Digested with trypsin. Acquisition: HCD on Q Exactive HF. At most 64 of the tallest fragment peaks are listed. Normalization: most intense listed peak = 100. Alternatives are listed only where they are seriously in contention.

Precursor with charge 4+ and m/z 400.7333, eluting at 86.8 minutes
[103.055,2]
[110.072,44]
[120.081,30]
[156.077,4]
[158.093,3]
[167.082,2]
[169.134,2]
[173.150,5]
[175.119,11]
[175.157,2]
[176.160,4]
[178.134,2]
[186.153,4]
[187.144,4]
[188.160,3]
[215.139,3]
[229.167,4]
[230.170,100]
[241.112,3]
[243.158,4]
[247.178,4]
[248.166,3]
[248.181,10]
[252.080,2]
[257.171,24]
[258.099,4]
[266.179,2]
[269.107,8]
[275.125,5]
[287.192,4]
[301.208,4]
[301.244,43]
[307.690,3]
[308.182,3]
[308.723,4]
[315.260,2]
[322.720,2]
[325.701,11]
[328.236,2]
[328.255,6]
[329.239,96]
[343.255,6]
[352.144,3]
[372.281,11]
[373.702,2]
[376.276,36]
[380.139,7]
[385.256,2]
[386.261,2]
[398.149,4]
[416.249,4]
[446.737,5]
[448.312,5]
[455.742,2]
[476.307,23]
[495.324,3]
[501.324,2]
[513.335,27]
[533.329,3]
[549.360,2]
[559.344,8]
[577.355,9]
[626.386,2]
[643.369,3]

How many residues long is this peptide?
It has 9 residues.

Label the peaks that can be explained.
ion	m/z
y1	376.276
y2	513.335
y2^2	257.171
y3^2	325.701
y5^2	455.742
b1	329.239
b2	476.307
b3	577.355
y2-H2O	495.324
y5-H2O^2	446.737
b3-H2O	559.344
a1	301.244
a2	448.312
a3	549.360
internal-TI-CO	187.144
internal-TI	215.139
internal-MH-CO	241.112
internal-MH	269.107
internal-HH	275.125
internal-EMH-H2O	380.139
internal-EMH	398.149
Imm-H	110.072
Imm-F	120.081
intact tag	230.170

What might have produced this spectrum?
[TMT6plex]-VFTIEMHHK[TMT6plex]
Probability correct: 99%